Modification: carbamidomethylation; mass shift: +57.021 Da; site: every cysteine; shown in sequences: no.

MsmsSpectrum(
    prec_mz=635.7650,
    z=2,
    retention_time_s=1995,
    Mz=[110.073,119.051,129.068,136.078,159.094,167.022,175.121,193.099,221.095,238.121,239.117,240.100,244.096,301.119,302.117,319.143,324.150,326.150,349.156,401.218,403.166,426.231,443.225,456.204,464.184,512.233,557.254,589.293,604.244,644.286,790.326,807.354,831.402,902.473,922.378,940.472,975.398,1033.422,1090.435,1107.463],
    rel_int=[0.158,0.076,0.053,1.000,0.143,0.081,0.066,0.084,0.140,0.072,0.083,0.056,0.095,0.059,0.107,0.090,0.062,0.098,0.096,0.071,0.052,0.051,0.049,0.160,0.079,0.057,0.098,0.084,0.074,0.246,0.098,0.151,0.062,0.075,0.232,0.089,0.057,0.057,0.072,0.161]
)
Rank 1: YGQDYSTHWN
Estimated confidence: confident, 99%
Calculated mass: 1269.5051 Da
Backbone bonds with an ion: 8 of 9
Protein: Tumor necrosis factor receptor superfamily member 10B (TNFRSF10B, O14763)
Residues: 99-108
Organism: Homo sapiens
Precursor neutral mass: 1269.515 Da
Labelled peaks: 319.143 is y2+, 456.204 is y3+, 557.254 is y4+, 644.286 is y5+, 807.354 is y6+, 922.378 is y7+, 1107.463 is y9+, 221.095 is b2+, 349.156 is b3+, 464.184 is b4+, 302.117 is y2-NH3+, 790.326 is y6-NH3+, 1033.422 is y8-NH3+, 1090.435 is y9-NH3+, 193.099 is a2+, 239.117 is internal TH, 244.096 is internal QD, 301.119 is internal GQD, 324.150 is internal HW, 326.150 is internal STH, 512.233 is internal STHW, 110.073 is imm. H, 136.078 is imm. Y, 159.094 is imm. W

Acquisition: The sample was obtained from Homo sapiens. The data were collected using HCD fragmentation.